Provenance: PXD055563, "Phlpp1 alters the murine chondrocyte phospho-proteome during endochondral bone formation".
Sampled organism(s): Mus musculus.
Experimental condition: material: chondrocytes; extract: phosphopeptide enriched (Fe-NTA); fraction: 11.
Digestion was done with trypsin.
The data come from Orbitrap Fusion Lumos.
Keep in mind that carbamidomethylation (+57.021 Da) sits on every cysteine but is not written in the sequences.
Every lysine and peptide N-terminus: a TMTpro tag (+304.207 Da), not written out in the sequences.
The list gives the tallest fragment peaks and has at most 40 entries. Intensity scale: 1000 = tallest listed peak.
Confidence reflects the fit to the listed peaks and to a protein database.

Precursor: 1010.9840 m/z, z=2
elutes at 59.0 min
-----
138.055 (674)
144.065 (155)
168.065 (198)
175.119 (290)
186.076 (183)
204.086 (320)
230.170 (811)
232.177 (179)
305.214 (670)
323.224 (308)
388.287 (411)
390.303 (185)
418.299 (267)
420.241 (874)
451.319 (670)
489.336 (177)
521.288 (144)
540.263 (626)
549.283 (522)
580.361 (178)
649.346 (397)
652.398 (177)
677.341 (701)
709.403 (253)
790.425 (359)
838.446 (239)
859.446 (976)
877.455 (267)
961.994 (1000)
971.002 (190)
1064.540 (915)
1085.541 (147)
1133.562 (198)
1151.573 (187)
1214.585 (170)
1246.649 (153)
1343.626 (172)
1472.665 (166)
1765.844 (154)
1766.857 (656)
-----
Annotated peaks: 451.319: y1 +K, 580.361: y2 +E, 709.403: y3 +E, 838.446: y4 +E, 1064.540: y6 +PE, 420.241: b1 +D, 549.283: b2 +E, 677.341: b3 +Q, 790.425: b4 +L, 1133.562: y7-H3PO4, 1246.649: y8-H3PO4, 859.446: b5-H3PO4, 1085.541: b7-H3PO4, 1214.585: b8-H3PO4, 1343.626: b9-H3PO4, 521.288: a2, 649.346: a3, 961.994: parent-H3PO4^2, 305.214: intact tag
Peptide call: DEQLS[+79.9663]PEEEEK [99%]
Calculated monoisotopic mass: 2019.9535 Da | Mass error: -0.0 ppm | Backbone bonds with an ion: 9 of 10 | Protein's organism: Mus musculus | Observed mass: 2019.953 Da | Residues the ladder does not order: P6-E7